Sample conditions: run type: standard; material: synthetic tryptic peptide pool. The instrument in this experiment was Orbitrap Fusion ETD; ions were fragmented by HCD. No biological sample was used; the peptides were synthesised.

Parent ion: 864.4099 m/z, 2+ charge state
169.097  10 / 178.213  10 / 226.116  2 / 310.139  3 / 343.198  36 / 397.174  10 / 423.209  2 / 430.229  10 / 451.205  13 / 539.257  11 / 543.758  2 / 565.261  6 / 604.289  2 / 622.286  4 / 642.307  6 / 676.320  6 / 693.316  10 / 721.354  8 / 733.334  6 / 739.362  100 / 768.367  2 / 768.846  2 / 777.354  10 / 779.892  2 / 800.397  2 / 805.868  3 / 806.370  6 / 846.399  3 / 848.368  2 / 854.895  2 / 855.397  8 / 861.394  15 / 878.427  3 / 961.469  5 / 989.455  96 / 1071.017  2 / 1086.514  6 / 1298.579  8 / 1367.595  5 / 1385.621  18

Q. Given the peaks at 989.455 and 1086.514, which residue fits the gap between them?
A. The residue mass of proline (P) is 97.053, which matches the gap of 97.059.

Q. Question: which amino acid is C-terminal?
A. V = valine.

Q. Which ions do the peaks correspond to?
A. y4 at 343.198; y5 at 430.229; y7 at 642.307; y8 at 739.362; b6 at 451.205; b9 at 676.320; b10 at 733.334; b12 at 861.394; b13 at 989.455; b14 at 1086.514; b14^2 at 543.758; b16 at 1298.579; b17 at 1385.621; b17^2 at 693.316; b19^2 at 777.354; b20^2 at 805.868; y8-H2O at 721.354; b17-H2O at 1367.595; b19-H2O^2 at 768.367; b19-NH3^2 at 768.846; a6 at 423.209; a13 at 961.469; precursor-H2O^2 at 855.397; internal-PA at 169.097; internal-QP at 226.116; internal-PPD at 310.139; internal-PPDS at 397.174; internal-PPDSPA at 565.261

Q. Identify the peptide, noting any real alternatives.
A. GAGAGHPGAGGAQPPDSPAGV
Confidence: confident